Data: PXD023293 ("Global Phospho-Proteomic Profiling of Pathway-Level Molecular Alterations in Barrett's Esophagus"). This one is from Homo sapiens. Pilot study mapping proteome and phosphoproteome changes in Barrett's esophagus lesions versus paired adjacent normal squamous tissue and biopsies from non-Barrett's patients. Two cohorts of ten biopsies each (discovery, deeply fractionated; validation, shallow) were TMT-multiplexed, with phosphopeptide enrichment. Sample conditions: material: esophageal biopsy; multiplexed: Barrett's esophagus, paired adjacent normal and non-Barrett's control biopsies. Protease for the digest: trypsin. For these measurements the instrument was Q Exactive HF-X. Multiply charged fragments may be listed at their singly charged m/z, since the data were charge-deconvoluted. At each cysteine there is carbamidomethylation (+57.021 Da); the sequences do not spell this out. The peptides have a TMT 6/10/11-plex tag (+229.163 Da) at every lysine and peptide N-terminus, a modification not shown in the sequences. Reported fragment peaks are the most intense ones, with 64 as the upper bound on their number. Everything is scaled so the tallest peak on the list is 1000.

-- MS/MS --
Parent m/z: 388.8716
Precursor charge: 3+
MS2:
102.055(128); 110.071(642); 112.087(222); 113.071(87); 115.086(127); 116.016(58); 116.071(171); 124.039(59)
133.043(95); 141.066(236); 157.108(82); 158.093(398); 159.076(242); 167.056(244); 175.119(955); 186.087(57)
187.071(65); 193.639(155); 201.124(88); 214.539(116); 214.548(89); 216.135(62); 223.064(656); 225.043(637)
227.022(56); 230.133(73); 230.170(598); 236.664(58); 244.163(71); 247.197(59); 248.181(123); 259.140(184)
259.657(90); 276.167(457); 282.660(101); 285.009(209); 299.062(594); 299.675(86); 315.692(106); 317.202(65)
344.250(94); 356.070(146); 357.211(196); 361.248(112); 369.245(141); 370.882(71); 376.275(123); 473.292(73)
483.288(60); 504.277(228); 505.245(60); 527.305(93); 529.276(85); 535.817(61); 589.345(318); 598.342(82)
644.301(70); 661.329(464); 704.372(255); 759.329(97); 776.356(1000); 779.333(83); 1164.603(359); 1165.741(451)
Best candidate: RCDDLTR
Estimated confidence: probable, 95%
Also possible: none in contention
Monoisotopic mass: 1163.5920 Da; Error: +0.8 ppm; Matched intensity: 42%; Backbone bonds with an ion: 5 of 6; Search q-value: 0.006; Source protein: Probable ATP-dependent RNA helicase DDX17 (DDX17, Q92841); Taxon: Homo sapiens; Neutral mass: 1163.593 Da; Order not shown by the fragments: C2-D3
Fragment ions: imm(R-17) (112.087); imm(C(cam)) (133.043); y1-18 (157.108); y1-17 (158.093); y1 (175.119); b1^2 (193.639); cleaved tag (230.170); y2-17 (259.140); y2 (276.167); y4 (504.277); b2-17 (529.276); b3-17 (644.301); b3 (661.329); b4-17 (759.329); b4 (776.356); y6 (779.333); precursor (1164.603)